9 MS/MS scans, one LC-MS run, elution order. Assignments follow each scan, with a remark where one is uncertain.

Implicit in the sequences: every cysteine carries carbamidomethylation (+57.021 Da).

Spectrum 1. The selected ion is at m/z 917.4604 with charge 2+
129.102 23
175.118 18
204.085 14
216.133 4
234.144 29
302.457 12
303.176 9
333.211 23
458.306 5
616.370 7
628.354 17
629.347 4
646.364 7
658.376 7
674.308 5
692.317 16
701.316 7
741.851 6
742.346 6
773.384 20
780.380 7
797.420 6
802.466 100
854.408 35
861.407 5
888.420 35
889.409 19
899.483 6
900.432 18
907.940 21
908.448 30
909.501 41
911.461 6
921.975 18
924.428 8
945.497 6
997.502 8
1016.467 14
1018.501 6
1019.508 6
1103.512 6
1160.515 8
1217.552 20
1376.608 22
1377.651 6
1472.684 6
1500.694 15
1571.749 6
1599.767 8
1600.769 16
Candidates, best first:
  RGSSASQVDQSGGPSVVSK as its M+1 isotope [99%]
Matched peaks:
| m/z | ion |
|---|---|
| 129.102 | y1-H2O |
| 216.133 | y2-H2O |
| 234.144 | y2 |
| 333.211 | y3 |
| 616.370 | y6 |
| 692.317 | b15-H2O++ |
| 701.316 | b15++ |
| 741.851 | b16-H2O++ |
| 742.346 | b16-NH3++ |
| 773.384 | b8 |
| 888.420 | b9 |
| 907.940 | parent-H2O++ |
| 908.448 | parent-NH3++ |
| 945.497 | y10 |
| 1016.467 | b10 |
| 1103.512 | b11 |
| 1160.515 | b12 |
| 1217.552 | b13 |
| 1500.694 | b16 |
| 1599.767 | b17 |
| 1600.769 | b17 isotope |

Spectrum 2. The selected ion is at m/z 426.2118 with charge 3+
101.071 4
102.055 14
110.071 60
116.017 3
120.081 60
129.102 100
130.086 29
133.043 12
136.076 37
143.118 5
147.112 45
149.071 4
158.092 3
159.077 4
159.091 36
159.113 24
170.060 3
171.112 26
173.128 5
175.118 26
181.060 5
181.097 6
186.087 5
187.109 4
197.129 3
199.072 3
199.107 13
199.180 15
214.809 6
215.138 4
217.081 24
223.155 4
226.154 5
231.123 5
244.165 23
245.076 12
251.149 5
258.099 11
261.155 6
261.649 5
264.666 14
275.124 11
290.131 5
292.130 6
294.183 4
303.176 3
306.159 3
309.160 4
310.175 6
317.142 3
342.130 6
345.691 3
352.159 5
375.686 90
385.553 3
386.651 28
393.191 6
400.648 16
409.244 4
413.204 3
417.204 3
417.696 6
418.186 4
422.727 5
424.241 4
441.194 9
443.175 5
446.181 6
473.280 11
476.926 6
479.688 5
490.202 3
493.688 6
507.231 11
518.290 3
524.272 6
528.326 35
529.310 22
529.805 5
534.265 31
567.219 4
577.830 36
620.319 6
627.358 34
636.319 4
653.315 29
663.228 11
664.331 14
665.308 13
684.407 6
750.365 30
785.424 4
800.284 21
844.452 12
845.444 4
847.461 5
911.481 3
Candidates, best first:
  TTNDVGNKDSPK as its M+1 isotope [40%]
  DEANYGVPQKR [10%]
The evidence is split between these peptides.
Matched peaks (best match):
| m/z | ion |
|---|---|
| 129.102 | y1-H2O |
| 130.086 | y1-NH3 |
| 147.112 | y1 |
| 226.154 | y2-H2O |
| 244.165 | y2 |
| 317.142 | b3 |
| 422.727 | y8++ |
| 844.452 | y8 |

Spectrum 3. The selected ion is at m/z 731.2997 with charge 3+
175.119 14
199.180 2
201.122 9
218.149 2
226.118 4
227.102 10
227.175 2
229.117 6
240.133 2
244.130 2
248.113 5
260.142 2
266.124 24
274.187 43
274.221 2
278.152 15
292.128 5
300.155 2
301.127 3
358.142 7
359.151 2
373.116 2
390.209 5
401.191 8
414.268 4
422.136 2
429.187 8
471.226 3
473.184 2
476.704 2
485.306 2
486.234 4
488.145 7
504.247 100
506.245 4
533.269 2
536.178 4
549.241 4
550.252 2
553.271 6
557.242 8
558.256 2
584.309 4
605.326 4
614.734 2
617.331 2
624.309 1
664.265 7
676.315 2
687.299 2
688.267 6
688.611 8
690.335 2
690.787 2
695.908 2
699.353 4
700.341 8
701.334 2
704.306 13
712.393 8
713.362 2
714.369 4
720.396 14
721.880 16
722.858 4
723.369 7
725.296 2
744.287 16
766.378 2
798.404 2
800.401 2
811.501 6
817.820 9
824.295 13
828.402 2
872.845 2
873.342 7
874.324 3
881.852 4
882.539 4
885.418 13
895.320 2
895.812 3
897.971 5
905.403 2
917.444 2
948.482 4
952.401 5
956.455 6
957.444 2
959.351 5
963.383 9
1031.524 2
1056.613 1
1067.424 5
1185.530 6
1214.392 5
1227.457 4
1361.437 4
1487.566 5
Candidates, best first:
  AGHYQFPYCDKCDCDVR as its M+1 isotope [99%]
Matched peaks:
| m/z | ion |
|---|---|
| 175.119 | y1 |
| 248.113 | b3-H2O |
| 266.124 | b3 |
| 274.187 | y2 |
| 401.191 | b7++ |
| 429.187 | b4 |
| 476.704 | y7++ |
| 536.178 | int. PYCD |
| 549.241 | y4 |
| 557.242 | b5 |
| 664.265 | y5 |
| 676.315 | a6 |
| 704.306 | b6 |
| 725.296 | parent-NH3+++ |
| 744.287 | y11++ |
| 817.820 | y12++ |
| 824.295 | y6 |
| 872.845 | y13-H2O++ |
| 873.342 | y13-NH3++ |
| 881.852 | y13++ |
| 952.401 | y7 |
| 959.351 | b15++ |
| 963.383 | y14++ |
| 1067.424 | y8 |
| 1227.457 | y9 |
| 1487.566 | y11 |

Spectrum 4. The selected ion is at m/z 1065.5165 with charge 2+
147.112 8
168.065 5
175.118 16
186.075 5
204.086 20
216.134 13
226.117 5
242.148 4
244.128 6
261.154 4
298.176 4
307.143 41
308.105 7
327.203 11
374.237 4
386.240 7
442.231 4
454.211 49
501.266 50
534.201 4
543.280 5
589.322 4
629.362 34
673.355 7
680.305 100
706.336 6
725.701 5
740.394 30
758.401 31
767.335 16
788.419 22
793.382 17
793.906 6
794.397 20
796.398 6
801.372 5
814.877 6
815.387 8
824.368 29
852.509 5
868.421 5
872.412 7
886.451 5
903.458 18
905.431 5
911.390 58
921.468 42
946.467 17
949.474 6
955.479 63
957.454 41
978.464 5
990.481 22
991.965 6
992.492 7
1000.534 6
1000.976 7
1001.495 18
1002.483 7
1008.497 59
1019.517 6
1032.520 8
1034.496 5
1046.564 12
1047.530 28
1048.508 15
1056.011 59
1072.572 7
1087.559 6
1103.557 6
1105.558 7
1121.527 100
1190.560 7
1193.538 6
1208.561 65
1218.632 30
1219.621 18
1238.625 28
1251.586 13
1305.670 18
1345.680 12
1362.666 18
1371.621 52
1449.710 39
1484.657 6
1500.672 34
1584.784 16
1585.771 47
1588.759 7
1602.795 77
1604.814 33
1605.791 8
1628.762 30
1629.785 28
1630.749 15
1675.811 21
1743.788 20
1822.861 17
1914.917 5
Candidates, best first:
  SKGLDKEYSPISGSPEFCK as its M+1 isotope [99%]
Matched peaks:
| m/z | ion |
|---|---|
| 147.112 | y1 |
| 216.134 | b2 |
| 244.128 | int. DK |
| 298.176 | int. SPI |
| 307.143 | y2 |
| 308.105 | int. FC |
| 386.240 | b4 |
| 442.231 | int. PISGS |
| 454.211 | y3 |
| 501.266 | b5 |
| 534.201 | int. PEFC |
| 629.362 | b6 |
| 680.305 | y5 |
| 740.394 | b7-H2O |
| 758.401 | b7 |
| 767.335 | y6 |
| 814.877 | y14++ |
| 824.368 | y7 |
| 903.458 | b8-H2O |
| 911.390 | y8 |
| 921.468 | b8 |
| 957.454 | y17++ |
| 990.481 | b9-H2O |
| 991.965 | b18++ |
| 1008.497 | b9 |
| 1056.011 | parent-H2O++ |
| 1087.559 | b10-H2O |
| 1105.558 | b10 |
| 1121.527 | y10 |
| 1190.560 | y11-H2O |
| 1208.561 | y11 |
| 1218.632 | b11 |
| 1305.670 | b12 |
| 1345.680 | b13-NH3 |
| 1362.666 | b13 |
| 1371.621 | y12 |
| 1449.710 | b14 |
| 1500.672 | y13 |
| 1628.762 | y14 |
| 1675.811 | b16 |
| 1743.788 | y15 |
| 1822.861 | b17 |

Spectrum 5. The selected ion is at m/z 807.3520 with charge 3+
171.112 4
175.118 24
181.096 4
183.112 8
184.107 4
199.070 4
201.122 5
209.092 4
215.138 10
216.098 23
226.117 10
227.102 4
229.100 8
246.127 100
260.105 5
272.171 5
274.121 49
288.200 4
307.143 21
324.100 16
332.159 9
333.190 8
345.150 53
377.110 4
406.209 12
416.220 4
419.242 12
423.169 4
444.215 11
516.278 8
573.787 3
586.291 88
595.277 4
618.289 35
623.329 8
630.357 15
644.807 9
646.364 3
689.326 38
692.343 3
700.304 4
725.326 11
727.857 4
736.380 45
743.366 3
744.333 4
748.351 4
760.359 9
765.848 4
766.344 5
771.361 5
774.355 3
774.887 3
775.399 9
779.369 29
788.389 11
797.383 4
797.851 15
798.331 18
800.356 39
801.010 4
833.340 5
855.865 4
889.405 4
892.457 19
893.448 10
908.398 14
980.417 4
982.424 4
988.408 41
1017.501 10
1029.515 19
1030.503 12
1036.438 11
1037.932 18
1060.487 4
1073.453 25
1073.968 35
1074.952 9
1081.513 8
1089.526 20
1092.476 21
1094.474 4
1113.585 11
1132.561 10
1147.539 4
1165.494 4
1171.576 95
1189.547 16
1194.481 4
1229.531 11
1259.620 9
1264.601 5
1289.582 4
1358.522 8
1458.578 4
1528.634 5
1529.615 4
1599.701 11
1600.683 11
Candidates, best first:
  CIAVCSEPCLHGSCVAPDVCK as its M+1 isotope [99%]
Matched peaks:
| m/z | ion |
|---|---|
| 246.127 | a2 |
| 274.121 | b2 |
| 307.143 | y2 |
| 377.110 | int. CSE |
| 406.209 | y3 |
| 618.289 | y5 |
| 689.326 | y6 |
| 771.361 | y7-NH3 |
| 788.389 | y7 |
| 800.356 | y14++ |
| 801.010 | parent-H2O+++ |
| 855.865 | y15-H2O++ |
| 908.398 | y16++ |
| 988.408 | y17++ |
| 1037.932 | y18++ |
| 1073.453 | y19++ |
| 1092.476 | y10 |
| 1229.531 | y11 |
| 1599.701 | y14 |

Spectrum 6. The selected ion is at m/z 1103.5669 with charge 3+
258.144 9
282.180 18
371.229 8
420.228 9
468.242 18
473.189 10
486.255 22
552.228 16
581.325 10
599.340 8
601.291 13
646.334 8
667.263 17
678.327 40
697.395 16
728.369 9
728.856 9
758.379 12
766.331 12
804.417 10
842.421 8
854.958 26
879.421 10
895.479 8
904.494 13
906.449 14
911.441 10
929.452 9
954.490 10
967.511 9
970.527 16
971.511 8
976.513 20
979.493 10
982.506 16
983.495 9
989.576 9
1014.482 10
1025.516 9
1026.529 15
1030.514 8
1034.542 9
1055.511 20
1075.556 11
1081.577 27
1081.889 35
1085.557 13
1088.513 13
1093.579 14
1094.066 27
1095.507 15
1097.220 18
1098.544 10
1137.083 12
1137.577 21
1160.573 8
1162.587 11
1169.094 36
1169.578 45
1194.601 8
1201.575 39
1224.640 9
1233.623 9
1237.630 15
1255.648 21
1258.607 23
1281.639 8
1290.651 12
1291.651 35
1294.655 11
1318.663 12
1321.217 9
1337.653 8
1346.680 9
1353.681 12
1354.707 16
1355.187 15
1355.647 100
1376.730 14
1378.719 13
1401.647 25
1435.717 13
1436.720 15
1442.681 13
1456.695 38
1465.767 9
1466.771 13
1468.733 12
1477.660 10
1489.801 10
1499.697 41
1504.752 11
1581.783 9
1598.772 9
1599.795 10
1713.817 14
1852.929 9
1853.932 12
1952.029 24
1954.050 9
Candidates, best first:
  LSVADIENKPSTPLKDVGSPGPPQIVDM(+15.99)EEK as its M+2 isotope [99%]
Matched peaks:
| m/z | ion |
|---|---|
| 258.144 | y2-H2O |
| 282.180 | b3-H2O |
| 371.229 | b4 |
| 468.242 | b5-H2O |
| 486.255 | b5 |
| 552.228 | y4 |
| 581.325 | b6-H2O |
| 599.340 | b6 |
| 601.291 | y10++ |
| 646.334 | y12-CH4SO++ |
| 667.263 | y5 |
| 678.327 | y12++ |
| 728.369 | b7 |
| 766.331 | y6 |
| 842.421 | b8 |
| 854.958 | b16++ |
| 879.421 | y7 |
| 895.479 | b17-H2O++ |
| 904.494 | b17++ |
| 967.511 | b19-H2O++ |
| 970.527 | b9 |
| 976.513 | b19++ |
| 1026.529 | y19++ |
| 1093.579 | b22-NH3++ |
| 1097.220 | parent-NH3+++ |
| 1137.083 | y22-CH4SO++ |
| 1137.577 | b11-NH3 |
| 1160.573 | y22-NH3++ |
| 1169.094 | y22++ |
| 1194.601 | y11-CH4SO |
| 1201.575 | y10 |
| 1224.640 | y23-NH3++ |
| 1237.630 | b12-H2O |
| 1255.648 | b12 |
| 1258.607 | y11 |
| 1281.639 | y24-NH3++ |
| 1291.651 | y12-CH4SO |
| 1337.653 | y12-H2O |
| 1355.647 | y12 |
| 1442.681 | y13 |
| 1465.767 | b14 |
| 1466.771 | b14 isotope |
| 1468.733 | y27++ |
| 1499.697 | y14 |
| 1598.772 | y15 |
| 1713.817 | y16 |
| 1952.029 | b19 |

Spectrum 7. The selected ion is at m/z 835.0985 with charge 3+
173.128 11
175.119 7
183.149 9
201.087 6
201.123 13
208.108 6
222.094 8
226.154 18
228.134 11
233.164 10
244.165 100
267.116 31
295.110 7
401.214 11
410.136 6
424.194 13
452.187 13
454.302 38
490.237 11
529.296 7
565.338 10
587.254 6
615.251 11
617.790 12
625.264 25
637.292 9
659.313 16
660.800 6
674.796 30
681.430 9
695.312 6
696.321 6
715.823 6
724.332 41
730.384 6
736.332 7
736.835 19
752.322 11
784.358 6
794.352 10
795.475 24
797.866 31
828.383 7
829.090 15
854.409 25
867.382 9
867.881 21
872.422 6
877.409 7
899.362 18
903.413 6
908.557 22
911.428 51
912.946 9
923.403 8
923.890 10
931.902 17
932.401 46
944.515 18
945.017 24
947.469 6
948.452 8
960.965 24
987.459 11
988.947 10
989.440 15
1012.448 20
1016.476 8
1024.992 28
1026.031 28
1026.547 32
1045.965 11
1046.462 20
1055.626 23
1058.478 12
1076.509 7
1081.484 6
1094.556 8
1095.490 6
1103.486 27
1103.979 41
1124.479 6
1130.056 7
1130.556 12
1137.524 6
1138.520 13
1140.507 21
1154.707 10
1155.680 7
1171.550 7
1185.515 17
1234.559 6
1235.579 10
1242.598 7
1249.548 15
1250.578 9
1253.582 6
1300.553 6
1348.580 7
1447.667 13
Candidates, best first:
  AENHYGYREEVVFLNVQPLPK as its M+1 isotope [99%]
Matched peaks:
| m/z | ion |
|---|---|
| 201.087 | b2 |
| 226.154 | y2-H2O |
| 228.134 | int. LN |
| 244.165 | y2 |
| 424.194 | a4 |
| 452.187 | b4 |
| 454.302 | y4 |
| 565.338 | y5-NH3 |
| 587.254 | a5 |
| 615.251 | b5 |
| 625.264 | b10++ |
| 674.796 | b11++ |
| 681.430 | y6 |
| 715.823 | b12-NH3++ |
| 724.332 | b12++ |
| 795.475 | y7 |
| 797.866 | b13++ |
| 829.090 | parent-NH3+++ |
| 854.409 | b14++ |
| 908.557 | y8 |
| 911.428 | b15++ |
| 944.515 | y16++ |
| 945.017 | y16++ isotope |
| 960.965 | b16++ |
| 1016.476 | b17-NH3++ |
| 1024.992 | b17++ |
| 1055.626 | y9 |
| 1130.056 | b19++ |
| 1130.556 | b19++ isotope |
| 1154.707 | y10 |
| 1348.580 | b11 |
| 1447.667 | b12 |

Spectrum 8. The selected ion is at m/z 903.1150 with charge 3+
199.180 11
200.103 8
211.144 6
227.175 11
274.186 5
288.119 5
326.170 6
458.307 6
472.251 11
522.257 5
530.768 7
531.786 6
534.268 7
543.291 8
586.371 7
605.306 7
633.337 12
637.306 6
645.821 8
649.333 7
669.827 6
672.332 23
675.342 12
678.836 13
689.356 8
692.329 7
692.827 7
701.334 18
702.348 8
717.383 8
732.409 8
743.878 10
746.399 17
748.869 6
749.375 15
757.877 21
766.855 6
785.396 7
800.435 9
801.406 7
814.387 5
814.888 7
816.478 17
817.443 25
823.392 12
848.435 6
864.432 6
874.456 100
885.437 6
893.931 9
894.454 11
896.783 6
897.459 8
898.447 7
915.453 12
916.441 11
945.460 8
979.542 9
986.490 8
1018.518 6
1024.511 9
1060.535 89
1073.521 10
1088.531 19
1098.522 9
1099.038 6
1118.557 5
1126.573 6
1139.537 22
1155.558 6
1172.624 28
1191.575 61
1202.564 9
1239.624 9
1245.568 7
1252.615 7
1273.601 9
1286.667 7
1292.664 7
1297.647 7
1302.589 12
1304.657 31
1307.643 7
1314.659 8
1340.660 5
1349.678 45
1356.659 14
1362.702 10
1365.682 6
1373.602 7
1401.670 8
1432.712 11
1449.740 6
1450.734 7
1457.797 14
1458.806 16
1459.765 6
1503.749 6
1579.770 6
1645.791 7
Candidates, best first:
  SRLDAEKDASEAQLMWGACQALVR as its M+2 isotope [99%]
Matched peaks:
| m/z | ion |
|---|---|
| 200.103 | int. AQ |
| 274.186 | y2 |
| 288.119 | int. ASE |
| 458.307 | y4 |
| 472.251 | b4 |
| 522.257 | y9-NH3++ |
| 530.768 | y9++ |
| 543.291 | b5 |
| 586.371 | y5 |
| 637.306 | b12++ |
| 672.332 | b6 |
| 692.329 | b13-H2O++ |
| 692.827 | b13-NH3++ |
| 701.334 | b13++ |
| 743.878 | y13-NH3++ |
| 746.399 | y6 |
| 748.869 | b14-H2O++ |
| 749.375 | b14-NH3++ |
| 757.877 | b14++ |
| 800.435 | b7 |
| 814.387 | b15-H2O++ |
| 814.888 | b15-NH3++ |
| 817.443 | y7 |
| 823.392 | b15++ |
| 874.456 | y8 |
| 915.453 | b8 |
| 916.441 | b16++ |
| 986.490 | b9 |
| 1060.535 | y9 |
| 1073.521 | b10 |
| 1191.575 | y10 |
| 1202.564 | b11 |
| 1273.601 | b12 |
| 1304.657 | y11 |
| 1401.670 | b13 |
| 1432.712 | y12 |
| 1503.749 | y13 |
| 1645.791 | b15 |

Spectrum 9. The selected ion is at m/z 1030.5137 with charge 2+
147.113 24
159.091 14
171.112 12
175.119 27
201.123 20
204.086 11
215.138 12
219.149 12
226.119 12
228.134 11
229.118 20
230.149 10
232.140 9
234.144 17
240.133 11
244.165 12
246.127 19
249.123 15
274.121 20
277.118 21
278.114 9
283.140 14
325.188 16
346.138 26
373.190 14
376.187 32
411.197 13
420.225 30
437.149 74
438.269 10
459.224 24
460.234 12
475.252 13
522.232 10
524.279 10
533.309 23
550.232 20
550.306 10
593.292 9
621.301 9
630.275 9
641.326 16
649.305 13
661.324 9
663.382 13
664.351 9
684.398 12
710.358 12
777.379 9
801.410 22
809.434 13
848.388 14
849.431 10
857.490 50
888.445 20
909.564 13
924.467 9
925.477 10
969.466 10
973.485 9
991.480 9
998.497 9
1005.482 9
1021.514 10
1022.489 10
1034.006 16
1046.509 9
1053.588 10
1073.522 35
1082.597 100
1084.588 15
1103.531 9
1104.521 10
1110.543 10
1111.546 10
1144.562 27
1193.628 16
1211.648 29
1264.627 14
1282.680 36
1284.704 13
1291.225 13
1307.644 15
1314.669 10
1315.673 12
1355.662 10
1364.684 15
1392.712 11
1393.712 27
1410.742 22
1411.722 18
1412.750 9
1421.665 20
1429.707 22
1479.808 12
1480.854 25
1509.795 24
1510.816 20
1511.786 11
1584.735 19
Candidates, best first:
  FECIVQAEPQPNIIWSK as its M+1 isotope [99%]
Matched peaks:
| m/z | ion |
|---|---|
| 147.113 | y1 |
| 159.091 | imm(W) |
| 234.144 | y2 |
| 249.123 | a2 |
| 277.118 | b2 |
| 325.188 | int. PNI |
| 373.190 | int. CIV |
| 420.225 | y3 |
| 437.149 | b3 |
| 438.269 | int. PNII |
| 533.309 | y4 |
| 550.232 | b4 |
| 649.305 | b5 |
| 663.382 | int. PQPNII |
| 848.388 | b7 |
| 857.490 | y7 |
| 1021.514 | parent-NH3++ |
| 1082.597 | y9 |
| 1193.628 | y10-H2O |
| 1211.648 | y10 |
| 1282.680 | y11 |
| 1392.712 | y12-H2O |
| 1393.712 | y12-NH3 |
| 1410.742 | y12 |
| 1509.795 | y13 |

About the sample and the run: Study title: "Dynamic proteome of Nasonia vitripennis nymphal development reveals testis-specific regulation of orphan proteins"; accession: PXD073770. Taxonomy: Nasonia vitripennis. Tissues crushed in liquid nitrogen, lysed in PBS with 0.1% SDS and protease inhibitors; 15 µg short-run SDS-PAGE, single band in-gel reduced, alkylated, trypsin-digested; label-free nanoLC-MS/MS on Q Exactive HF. The protein sample was treated with trypsin for digestion. Data were collected on Q Exactive HF.